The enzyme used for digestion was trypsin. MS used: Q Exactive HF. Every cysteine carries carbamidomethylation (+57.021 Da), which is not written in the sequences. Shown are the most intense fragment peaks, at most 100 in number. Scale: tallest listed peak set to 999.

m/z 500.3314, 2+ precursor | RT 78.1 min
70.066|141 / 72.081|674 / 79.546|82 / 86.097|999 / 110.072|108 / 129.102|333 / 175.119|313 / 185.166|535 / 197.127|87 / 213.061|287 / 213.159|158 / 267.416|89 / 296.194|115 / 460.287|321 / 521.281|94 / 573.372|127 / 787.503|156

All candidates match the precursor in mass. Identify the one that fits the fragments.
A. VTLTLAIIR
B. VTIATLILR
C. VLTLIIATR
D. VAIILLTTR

C, peptide VLTLIIATR. The number of matched b and y ions is 1 for A, 1 for B, 5 for C and 1 for D.

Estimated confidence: 99%
Peak labels: imm V (72.081) | imm L/I (86.097) | y(1) (175.119) | a(2) (185.166) | b(2) (213.159) | b(3)-18 (296.194) | y(4) (460.287) | y(5) (573.372) | y(7) (787.503)